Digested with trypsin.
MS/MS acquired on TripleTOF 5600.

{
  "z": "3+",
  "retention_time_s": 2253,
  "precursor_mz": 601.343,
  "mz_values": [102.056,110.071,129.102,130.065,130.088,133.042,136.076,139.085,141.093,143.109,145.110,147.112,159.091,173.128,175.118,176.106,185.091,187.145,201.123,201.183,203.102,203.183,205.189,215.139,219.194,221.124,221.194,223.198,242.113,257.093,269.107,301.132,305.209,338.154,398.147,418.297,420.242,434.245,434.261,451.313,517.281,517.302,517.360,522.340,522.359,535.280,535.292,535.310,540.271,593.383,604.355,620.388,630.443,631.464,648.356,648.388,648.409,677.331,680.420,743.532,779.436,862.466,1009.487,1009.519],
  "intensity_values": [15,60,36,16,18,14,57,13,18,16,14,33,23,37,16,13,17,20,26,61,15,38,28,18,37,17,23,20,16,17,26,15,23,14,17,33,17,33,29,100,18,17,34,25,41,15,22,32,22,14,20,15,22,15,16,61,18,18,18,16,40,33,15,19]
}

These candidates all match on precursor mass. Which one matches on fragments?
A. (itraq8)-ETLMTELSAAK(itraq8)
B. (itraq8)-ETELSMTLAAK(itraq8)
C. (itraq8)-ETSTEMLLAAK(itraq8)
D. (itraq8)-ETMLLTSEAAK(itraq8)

A, namely (itraq8)-ETLMTELSAAK(itraq8). Matched ions (b and y): 9 for A, 5 for B, 5 for C and 6 for D.

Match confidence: 99%
Fragment assignments: 451.313 y1 | 522.359 y2 | 593.383 y3 | 680.420 y4 | 434.261 b1 | 535.310 b2 | 648.388 b3 | 779.436 b4 | 1009.519 b6 | 517.302 b2-18 | 862.466 b5-18 | 620.388 a3 | 102.056 Imm-E